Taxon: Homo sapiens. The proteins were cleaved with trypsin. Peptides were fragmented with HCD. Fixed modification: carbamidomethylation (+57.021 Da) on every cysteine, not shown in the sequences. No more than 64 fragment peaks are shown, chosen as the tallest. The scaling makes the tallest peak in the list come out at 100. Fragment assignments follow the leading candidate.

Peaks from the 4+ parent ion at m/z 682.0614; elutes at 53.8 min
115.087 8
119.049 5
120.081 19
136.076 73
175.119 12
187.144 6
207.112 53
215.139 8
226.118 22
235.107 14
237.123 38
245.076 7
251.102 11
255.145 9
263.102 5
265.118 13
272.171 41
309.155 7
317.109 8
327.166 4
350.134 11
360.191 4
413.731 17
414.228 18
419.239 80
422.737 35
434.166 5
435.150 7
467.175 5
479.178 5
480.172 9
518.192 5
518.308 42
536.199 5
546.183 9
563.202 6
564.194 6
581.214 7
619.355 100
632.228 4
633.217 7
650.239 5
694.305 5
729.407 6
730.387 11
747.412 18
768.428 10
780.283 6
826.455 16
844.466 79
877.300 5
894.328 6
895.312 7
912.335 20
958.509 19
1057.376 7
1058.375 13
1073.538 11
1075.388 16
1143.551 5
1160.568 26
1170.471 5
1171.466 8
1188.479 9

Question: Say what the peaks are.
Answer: 120.081: Imm-F; 136.076: Imm-Y; 175.119: y1; 187.144: int(LT-28); 207.112: a2; 215.139: int(LT); 226.118: int(PQ); 235.107: b2; 237.123: int(TY-28); 245.076: int(DE); 251.102: int(YS); 255.145: y2-17; 263.102: int(FD); 265.118: int(TY); 272.171: y2; 309.155: int(PQT-18); 317.109: int(SDN); 327.166: int(PQT); 350.134: b3; 413.731: y7-18^2; 414.228: y7-17^2; 419.239: y3; 422.737: y7^2; 434.166: int(NGFD); 467.175: int(TYSD); 479.178: b4; 480.172: int(YSDN); 518.308: y4; 619.355: y5; 632.228: b6-18; 633.217: b6-17; 650.239: b6; 729.407: y6-18; 730.387: y6-17; 747.412: y6; 780.283: b7-17; 826.455: y7-18; 844.466: y7; 894.328: b8-18; 895.312: b8-17; 912.335: b8; 958.509: y8; 1058.375: b9-17; 1073.538: y9; 1143.551: y10-17; 1160.568: y10; 1170.471: b10-18; 1171.466: b10-17; 1188.479: b10

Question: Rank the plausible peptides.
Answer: SFDENGFDYLLTYSDNPQTVFPR
Reliability: fairly confident
Also possible: none

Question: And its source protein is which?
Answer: StAR-related lipid transfer protein 7, mitochondrial (STARD7, Q9NQZ5), residues 278 to 300.

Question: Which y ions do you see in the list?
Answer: y1, y2, y3, y4, y5, y6, y7, y8, y9 and y10.

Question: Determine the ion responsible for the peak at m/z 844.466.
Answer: m/z 844.466 is identified as y7, representing the last 7 residues (PQTVFPR), charge 1+.